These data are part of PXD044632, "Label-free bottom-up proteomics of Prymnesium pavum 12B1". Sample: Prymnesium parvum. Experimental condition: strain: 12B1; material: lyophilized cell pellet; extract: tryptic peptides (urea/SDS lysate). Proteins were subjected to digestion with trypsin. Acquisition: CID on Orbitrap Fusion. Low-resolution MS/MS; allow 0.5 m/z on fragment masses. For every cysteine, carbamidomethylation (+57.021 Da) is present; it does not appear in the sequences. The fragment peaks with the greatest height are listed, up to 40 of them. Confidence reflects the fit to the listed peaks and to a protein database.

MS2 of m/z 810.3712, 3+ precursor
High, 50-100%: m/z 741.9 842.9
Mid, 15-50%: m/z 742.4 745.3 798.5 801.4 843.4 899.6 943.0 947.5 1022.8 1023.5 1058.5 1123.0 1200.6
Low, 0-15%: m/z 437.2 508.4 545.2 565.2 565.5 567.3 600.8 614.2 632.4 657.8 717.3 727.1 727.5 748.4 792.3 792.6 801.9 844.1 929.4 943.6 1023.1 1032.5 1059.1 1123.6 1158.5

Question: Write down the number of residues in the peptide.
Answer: Residue count: 22.

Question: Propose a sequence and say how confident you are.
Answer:
1) IAEACSIAMPANPAHFNMDNVR: 99%

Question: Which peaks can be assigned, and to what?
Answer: 748.4 is y6; 1032.5 is y8; 1200.6 is y10; 600.8 is y10++; 657.8 is y11++; 741.9 is y13++; 842.9 is y15++; 899.6 is y16++; 943.0 is y17++; 1023.1 is y18++; 1058.5 is y19++; 1123.0 is y20++; 1158.5 is y21++; 545.2 is b5; 632.4 is b6; 745.3 is b7; 947.5 is b9; 614.2 is b6-H2O; 727.5 is b7-H2O; 929.4 is b9-H2O; 717.3 is a7; 798.5 is b8-H2O or y14-H2O++

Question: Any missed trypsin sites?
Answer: No, none.

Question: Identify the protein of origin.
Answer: CCT-theta (AB1Y20_011007, A0AB34IKJ1), residues 188 to 209.

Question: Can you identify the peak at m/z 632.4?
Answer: m/z 632.4 is assigned as b6, that is, the first 6 residues (IAEACS), charge 1+.

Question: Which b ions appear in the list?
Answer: b5, b6, b7 and b9.